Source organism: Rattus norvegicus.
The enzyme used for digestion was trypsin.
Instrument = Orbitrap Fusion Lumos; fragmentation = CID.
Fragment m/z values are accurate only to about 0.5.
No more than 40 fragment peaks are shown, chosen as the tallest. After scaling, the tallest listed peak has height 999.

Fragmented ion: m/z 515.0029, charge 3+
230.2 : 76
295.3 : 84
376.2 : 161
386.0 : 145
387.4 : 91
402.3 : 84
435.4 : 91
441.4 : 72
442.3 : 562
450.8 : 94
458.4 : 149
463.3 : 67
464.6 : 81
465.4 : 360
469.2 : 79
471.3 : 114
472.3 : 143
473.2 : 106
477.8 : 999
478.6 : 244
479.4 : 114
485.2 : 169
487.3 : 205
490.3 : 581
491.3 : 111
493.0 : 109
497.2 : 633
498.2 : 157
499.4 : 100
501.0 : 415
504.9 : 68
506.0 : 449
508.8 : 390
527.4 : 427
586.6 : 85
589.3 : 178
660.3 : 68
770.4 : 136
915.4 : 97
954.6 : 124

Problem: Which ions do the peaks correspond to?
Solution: y1 376.2; y2 490.3; y3 589.3; y3^2+ 295.3; y4 660.3; y5^2+ 387.4; b5 770.4; b5^2+ 386.0; b7 954.6; b7^2+ 477.8; b8^2+ 527.4; y2-H2O 472.3; b6^2+ or b2 442.3; p-H2O^3+ 508.8; y2 iso1 491.3

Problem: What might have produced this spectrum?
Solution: {"[+229.1629]-VLNTLLAVNK[+229.1629]": "very strong"}